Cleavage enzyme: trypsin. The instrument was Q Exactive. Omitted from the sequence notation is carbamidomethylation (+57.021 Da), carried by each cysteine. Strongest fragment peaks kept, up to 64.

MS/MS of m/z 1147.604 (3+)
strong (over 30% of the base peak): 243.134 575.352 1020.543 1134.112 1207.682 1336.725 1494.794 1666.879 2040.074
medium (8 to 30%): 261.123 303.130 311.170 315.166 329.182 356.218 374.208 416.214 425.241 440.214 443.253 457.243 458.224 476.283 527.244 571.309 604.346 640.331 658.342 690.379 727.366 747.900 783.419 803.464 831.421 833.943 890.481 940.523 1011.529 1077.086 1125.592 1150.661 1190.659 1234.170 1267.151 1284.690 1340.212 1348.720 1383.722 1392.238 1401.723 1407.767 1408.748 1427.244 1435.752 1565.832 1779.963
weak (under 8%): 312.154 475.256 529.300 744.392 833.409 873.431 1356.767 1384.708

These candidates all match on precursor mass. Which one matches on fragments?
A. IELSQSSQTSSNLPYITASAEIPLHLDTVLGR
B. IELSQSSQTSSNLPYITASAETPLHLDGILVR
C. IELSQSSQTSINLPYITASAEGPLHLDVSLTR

(C)
How many b and y ions match? 12 for A, 12 for B and 35 for C.

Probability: 0.99
Fragment matches:
243.134 → b2+
261.123 → internal PY
303.130 → internal SQS
311.170 → internal LSQ-H2O
315.166 → internal SIN
329.182 → internal LSQ
356.218 → b3+
374.208 → internal LPY
416.214 → internal LSQS
425.241 → b4-H2O+
443.253 → b4+
458.224 → internal ELSQ
475.256 → internal PYIT
476.283 → y4+
571.309 → b5+
575.352 → y5+
604.346 → y11++
640.331 → b6-H2O+
658.342 → b6+
690.379 → y6+
727.366 → b7-H2O+
747.900 → y14++
783.419 → y15++
803.464 → y7+
833.943 → y16++
873.431 → b8+
890.481 → y17++
940.523 → y8+
1011.529 → y19-H2O++
1020.543 → y19++
1077.086 → y20++
1125.592 → y21-NH3++
1134.112 → y21++
1150.661 → y10+
1190.659 → y22++
1207.682 → y11+
1234.170 → y23++
1284.690 → y24++
1336.725 → y12+
1340.212 → y25-NH3++
1348.720 → y25++
1383.722 → b13-H2O+
1384.708 → b13-NH3+
1392.238 → y26++
1401.723 → b13+
1407.767 → y13+
1427.244 → y27-NH3++
1435.752 → y27++
1494.794 → y14+
1565.832 → y15+
1666.879 → y16+
1779.963 → y17+
2040.074 → y19+